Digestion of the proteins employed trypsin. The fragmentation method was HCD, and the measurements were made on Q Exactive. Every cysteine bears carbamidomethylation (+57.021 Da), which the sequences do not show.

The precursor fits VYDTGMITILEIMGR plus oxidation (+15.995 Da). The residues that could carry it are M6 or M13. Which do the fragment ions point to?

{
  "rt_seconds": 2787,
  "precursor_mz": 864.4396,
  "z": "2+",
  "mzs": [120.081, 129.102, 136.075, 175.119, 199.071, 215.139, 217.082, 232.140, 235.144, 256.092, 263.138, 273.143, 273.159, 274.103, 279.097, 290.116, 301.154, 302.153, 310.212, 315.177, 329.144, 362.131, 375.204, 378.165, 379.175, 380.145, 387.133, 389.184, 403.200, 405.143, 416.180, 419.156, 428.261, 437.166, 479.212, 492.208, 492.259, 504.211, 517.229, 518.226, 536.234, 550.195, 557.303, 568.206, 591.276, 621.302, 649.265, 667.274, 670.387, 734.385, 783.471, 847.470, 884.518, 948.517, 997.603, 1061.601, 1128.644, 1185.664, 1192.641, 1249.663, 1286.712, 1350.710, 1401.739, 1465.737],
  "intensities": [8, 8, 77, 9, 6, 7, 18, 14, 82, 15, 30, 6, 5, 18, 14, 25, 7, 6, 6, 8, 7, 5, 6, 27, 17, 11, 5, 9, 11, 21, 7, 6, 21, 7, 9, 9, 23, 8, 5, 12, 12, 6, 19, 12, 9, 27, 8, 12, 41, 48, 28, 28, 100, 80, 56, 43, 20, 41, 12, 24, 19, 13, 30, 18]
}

The residue carrying it is M13: VYDTGMITILEIM(ox)GR. The assignment to M13 agrees with y6 at 734.385, y8 at 948.517 and y9 at 1061.601, while the assignment to M6 does not.

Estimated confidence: very strong, 99%
Ion assignments:
y1	175.12
y2	232.14
y3	379.18
y4	492.26
y5	621.30
y6	734.39
y7	847.47
y8	948.52
y9	1061.60
y10	1192.64
y11	1249.66
y12	1350.71
y13	1465.74
b2	263.14
b3	378.17
b4	479.21
b5	536.23
b6	667.27
y3-CH4SO	315.18
y4-CH4SO	428.26
y5-CH4SO	557.30
y6-CH4SO	670.39
y7-CH4SO	783.47
y8-CH4SO	884.52
y9-CH4SO	997.60
y10-CH4SO	1128.64
y11-CH4SO	1185.66
y12-CH4SO	1286.71
y13-CH4SO	1401.74
b5-H2O	518.23
b6-H2O	649.27
a2	235.14
int DT-H2O	199.07
int IT	215.14
int DT	217.08
int DTG-H2O	256.09
int DTG	274.10
int YD	279.10
int TGM	290.12
int GMI	302.15
int YDT-H2O	362.13
int YDT	380.15
int TGMI	403.20
int DTGM	405.14
int YDTG	437.17
imm. Y	136.08